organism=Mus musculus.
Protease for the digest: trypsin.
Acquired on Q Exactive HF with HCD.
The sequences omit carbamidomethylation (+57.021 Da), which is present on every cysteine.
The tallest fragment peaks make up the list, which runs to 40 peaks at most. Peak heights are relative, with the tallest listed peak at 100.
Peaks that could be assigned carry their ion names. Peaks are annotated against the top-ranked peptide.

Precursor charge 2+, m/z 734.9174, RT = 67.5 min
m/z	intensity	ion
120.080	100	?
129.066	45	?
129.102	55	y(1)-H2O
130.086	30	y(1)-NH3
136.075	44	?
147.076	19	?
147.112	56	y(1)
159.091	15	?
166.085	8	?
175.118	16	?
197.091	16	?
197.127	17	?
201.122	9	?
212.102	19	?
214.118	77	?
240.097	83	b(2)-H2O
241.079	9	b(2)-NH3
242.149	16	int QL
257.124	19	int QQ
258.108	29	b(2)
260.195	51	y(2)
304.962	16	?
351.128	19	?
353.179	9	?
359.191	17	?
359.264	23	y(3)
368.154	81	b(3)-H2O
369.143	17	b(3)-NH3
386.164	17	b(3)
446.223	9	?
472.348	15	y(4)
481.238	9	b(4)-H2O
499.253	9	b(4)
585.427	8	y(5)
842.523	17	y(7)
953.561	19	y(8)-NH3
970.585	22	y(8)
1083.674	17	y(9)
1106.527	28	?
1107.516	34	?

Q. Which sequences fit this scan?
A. EQQLQQELLVLK
P(correct): 99%
Other candidates: nothing close

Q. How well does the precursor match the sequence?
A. Taking 734.9221 as the calculated m/z, the error equals -6.4 ppm.

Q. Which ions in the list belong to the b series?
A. b2, b3 and b4.

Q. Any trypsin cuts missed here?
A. No site was missed.